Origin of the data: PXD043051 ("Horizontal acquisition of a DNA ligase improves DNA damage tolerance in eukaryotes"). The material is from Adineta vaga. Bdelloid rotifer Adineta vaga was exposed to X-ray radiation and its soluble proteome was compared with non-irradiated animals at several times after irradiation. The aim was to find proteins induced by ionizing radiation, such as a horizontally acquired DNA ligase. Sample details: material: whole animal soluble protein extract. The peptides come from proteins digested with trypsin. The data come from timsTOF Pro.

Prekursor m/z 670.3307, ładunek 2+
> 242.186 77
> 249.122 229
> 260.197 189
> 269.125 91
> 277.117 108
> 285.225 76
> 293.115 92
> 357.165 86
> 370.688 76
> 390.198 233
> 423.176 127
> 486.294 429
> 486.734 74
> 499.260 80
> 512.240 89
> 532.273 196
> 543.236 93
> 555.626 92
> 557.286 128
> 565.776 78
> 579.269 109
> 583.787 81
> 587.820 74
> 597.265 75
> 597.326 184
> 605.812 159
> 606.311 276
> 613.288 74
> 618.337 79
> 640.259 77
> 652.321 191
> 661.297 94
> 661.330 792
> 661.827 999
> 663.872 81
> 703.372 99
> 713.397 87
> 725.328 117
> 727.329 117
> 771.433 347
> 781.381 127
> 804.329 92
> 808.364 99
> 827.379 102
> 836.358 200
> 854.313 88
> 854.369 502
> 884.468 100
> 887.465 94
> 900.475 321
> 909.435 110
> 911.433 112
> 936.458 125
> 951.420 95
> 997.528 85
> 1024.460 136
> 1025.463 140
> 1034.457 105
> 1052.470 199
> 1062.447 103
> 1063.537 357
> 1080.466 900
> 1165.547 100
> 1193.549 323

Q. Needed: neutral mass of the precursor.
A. The calculation (m/z − 1.00728) × 2 returns 1338.647 Da.

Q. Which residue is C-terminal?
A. Lysine [K].

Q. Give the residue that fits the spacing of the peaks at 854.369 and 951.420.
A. They sit 97.051 apart, and that matches proline (P) (residue mass 97.053).

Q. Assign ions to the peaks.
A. [(242.19, "y2-H2O"), (249.12, "a2"), (260.20, "y2"), (277.12, "b2"), (293.12, "internal YE"), (486.29, "y4"), (532.27, "y8^2"), (597.33, "y5-H2O"), (605.81, "y9^2"), (661.33, "parent-H2O^2"), (661.83, "parent-NH3^2"), (725.33, "b5"), (771.43, "y6"), (836.36, "b6-H2O"), (854.37, "b6"), (900.48, "y7"), (951.42, "b7"), (1052.47, "a8"), (1062.45, "b8-H2O"), (1063.54, "y8"), (1080.47, "b8"), (1165.55, "a9"), (1193.55, "b9")]

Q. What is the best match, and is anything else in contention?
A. {"EFYEREPELK": 0.99}

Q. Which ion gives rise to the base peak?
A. The identity of the m/z 661.827 peak is parent-NH3^2: the whole peptide after loss of ammonia.

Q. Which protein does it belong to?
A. Alpha-1,4 glucan phosphorylase (XAT740_LOCUS7329, A0A813YQ63, Adineta ricciae), residues 770 to 779 (shared; other genes: 3).